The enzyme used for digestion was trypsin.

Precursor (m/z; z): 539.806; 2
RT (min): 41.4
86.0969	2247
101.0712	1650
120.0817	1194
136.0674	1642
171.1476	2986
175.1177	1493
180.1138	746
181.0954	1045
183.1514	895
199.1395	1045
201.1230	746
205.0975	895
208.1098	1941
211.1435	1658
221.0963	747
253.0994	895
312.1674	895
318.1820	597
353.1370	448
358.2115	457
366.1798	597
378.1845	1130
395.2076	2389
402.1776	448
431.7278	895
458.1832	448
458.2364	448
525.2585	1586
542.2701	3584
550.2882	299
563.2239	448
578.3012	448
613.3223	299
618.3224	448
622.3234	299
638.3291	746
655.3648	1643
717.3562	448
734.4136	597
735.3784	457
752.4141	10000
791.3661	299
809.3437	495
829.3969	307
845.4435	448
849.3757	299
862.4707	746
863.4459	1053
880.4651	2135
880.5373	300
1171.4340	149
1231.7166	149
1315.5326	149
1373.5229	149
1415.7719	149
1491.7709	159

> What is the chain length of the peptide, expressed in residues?
Length: 9 residues.

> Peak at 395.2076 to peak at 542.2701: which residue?
The gap comes to 147.0625. The residue that fits is phenylalanine (F), residue mass 147.0684.

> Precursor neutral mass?
Neutral mass: 1077.597 Da; formula: (m/z − 1.00728) × 2.

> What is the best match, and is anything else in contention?
VVQPLFGYR (high, 99%)

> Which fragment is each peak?
immonium L/I 86.0969
immonium Q 101.0712
immonium F 120.0817
a2 171.1476
y1 175.1177
int PL-CO 183.1514
b2 199.1395
int FG 205.0975
int PL 211.1435
int LFG 318.1820
int PLF 358.2115
y3-NH3 378.1845
y3 395.2076
y4-NH3 525.2585
y4 542.2701
int PLFGY 578.3012
y5-NH3 638.3291
y5 655.3648
y6-NH3 735.3784
y6 752.4141
y7-NH3 863.4459
y7 880.4651